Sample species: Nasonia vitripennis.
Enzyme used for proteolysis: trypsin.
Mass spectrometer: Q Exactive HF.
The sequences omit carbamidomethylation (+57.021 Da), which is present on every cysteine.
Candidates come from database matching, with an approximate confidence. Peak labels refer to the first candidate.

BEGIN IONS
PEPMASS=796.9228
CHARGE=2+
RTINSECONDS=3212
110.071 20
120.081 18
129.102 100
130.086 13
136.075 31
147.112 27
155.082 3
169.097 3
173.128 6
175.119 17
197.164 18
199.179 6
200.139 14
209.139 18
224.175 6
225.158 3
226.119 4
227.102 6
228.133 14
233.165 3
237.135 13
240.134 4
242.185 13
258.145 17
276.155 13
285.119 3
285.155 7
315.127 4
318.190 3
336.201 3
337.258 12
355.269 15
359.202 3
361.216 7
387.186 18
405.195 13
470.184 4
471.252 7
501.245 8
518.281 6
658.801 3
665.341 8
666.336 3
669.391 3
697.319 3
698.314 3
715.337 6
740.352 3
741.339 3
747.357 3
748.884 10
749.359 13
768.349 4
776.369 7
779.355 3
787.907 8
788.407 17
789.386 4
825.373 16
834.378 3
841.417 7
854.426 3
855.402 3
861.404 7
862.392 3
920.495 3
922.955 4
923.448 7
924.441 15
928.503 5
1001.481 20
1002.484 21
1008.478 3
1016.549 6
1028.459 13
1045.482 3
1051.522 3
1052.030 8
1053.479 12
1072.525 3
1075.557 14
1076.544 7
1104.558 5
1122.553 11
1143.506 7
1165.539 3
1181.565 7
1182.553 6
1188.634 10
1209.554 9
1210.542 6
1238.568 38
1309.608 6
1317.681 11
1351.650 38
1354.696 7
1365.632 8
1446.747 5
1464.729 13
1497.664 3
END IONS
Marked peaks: 147.112 [y1]; 276.155 [y2]; 405.195 [y3]; 518.281 [y4]; 665.341 [y5]; 825.373 [y6]; 924.441 [y7]; 1053.479 [y8]; 1238.568 [y10]; 1351.650 [y11]; 1464.729 [y12]; 242.185 [b2]; 355.269 [b3]; 669.391 [b6]; 1075.557 [b9]; 1188.634 [b10]; 1317.681 [b11]; 129.102 [y1-H2O]; 130.086 [y1-NH3]; 258.145 [y2-H2O]; 387.186 [y3-H2O]; 224.175 [b2-H2O]; 225.158 [b2-NH3]; 337.258 [b3-H2O]; 787.907 [p-H2O++]; 788.407 [p-NH3++]; 315.127 [int GQE]; 120.081 [Imm-F]
Interpretation: KLIGQEVCFIEEK
Confidence: 0.99
Modified residues: only the fixed ones; Calculated mass: 1591.8280 Da; Precursor error: +1.9 ppm; Matched intensity: 49%; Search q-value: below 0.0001; Observed mass: 1591.831 Da; Residues whose order the peaks leave open: G4-Q5